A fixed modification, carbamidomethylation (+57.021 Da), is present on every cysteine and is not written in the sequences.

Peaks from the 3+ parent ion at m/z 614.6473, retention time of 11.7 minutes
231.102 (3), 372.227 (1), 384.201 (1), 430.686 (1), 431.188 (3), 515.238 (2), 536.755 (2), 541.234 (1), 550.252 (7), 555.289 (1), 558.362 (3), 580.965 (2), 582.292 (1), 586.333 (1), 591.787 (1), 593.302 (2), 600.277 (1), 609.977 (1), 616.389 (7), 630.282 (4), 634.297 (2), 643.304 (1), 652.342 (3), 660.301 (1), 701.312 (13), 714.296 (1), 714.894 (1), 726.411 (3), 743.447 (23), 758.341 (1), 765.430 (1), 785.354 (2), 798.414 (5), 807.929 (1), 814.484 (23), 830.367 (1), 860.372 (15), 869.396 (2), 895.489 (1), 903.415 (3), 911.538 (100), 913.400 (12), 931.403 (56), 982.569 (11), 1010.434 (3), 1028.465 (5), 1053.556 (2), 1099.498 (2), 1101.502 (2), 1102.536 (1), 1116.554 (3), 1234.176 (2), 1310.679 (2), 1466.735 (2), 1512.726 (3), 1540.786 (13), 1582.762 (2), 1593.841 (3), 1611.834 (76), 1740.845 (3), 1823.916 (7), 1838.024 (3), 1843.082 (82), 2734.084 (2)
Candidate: TEADDKEAAPAQGQVALK
Probability correct: 99%
PTMs: none
Chemical formula: C77H128N22O30
Calculated monoisotopic mass: 1840.9167 Da
Error: +1.8 ppm
Bonds covered: 10 of 17
Fragment assignments:
m/z 911.538: y9
m/z 1611.834: y16
m/z 931.403: b9
m/z 743.447: y7
m/z 814.484: y8
m/z 860.372: b8
m/z 1540.786: y15
m/z 913.400: b9-H2O
m/z 982.569: y10
m/z 550.252: b11^2
m/z 1028.465: b10
m/z 726.411: y7-NH3
m/z 1740.845: y17
m/z 231.102: b2
m/z 1010.434: b10-H2O
m/z 1593.841: y16-H2O
m/z 903.415: a9
m/z 558.362: y5
m/z 1099.498: b11
m/z 580.965: y17^3
m/z 1582.762: b16
m/z 430.686: b8^2
m/z 541.234: b11-H2O^2
m/z 660.301: b6
m/z 372.227: y7^2

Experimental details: Source organism: Phytophthora nicotianae. Digestion was done with trypsin. The experiment used timsTOF Pro as its mass spectrometer.